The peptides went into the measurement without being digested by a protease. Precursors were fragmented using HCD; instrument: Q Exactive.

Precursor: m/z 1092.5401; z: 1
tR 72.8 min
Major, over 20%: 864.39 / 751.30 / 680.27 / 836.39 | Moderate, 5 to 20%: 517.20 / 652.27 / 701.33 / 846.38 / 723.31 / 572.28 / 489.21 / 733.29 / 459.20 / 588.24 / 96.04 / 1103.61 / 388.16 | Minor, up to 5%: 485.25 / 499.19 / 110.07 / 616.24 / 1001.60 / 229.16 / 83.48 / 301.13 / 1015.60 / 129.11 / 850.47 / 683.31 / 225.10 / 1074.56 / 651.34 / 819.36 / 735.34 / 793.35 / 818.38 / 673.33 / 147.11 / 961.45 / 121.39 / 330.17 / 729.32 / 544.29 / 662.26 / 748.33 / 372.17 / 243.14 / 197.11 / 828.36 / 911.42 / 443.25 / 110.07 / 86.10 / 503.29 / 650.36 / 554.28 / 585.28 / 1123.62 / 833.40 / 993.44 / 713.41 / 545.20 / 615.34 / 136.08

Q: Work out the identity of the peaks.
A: 301.13 is internal HY, 388.16 is internal SHY, 459.20 is internal SHYA, 485.25 is internal HYAL, 489.21 is a4, 499.19 is b4-H2O, 517.20 is b4, 652.27 is a5, 662.26 is b5-H2O, 680.27 is b5, 723.31 is a6, 733.29 is b6-H2O, 751.30 is b6, 836.39 is a7, 846.38 is b7-H2O, 864.39 is b7

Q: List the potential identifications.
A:
1. YESHYALPL (confidence 0.99)

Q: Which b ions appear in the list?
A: b4, b5, b6 and b7.

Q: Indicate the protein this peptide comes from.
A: Small ribosomal subunit protein eS8 (RPS8, P62241), residues 113 to 121.